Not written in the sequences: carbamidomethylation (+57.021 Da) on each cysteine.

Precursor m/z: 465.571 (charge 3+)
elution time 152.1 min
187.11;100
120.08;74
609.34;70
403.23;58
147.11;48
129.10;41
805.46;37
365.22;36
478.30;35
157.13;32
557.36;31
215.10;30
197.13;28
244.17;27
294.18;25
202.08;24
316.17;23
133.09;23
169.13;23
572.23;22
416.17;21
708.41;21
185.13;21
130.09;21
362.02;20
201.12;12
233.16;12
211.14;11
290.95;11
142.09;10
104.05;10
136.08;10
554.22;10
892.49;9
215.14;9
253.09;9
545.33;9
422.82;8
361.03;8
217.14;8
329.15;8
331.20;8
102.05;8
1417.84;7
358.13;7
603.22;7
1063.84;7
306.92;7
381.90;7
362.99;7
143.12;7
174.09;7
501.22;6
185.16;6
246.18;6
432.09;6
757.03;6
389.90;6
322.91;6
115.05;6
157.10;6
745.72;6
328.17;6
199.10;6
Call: DVNSSSPVMLAFK
How sure: firm, 99%
Molecular formula: C61H99N15O20S
Calculated monoisotopic mass: 1393.6912 Da
Explained intensity: 69%
Protein match: Translin-associated protein X (TSNAX, Q99598)
Location: 28-40
Species: Homo sapiens
Measured neutral mass: 1393.691 Da
Marked peaks: immonium M = 104.05; immonium F = 120.08; y1-H2O = 129.10; y1-NH3 = 130.09; y1 = 147.11; internal LA-CO = 157.13; internal PV-CO = 169.13; internal NS-CO = 174.09; internal LA = 185.13; a2 = 187.11; internal PV = 197.13; internal NS = 202.08; b2 = 215.10; y2 = 294.18; internal MLA = 316.17; internal PVM = 328.17; b3 = 329.15; y3 = 365.22; y7^2 = 403.23; b4 = 416.17; y4 = 478.30; b6-H2O = 572.23; y5 = 609.34; y6 = 708.41; y7 = 805.46; y8 = 892.49

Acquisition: The biological material was derived from Homo sapiens. Sample conditions: material: colorectal tissue, microdissected cells (FFPE); clinical group: normal mucosa. The peptides come from proteins digested with trypsin. Fragmentation was carried out by HCD.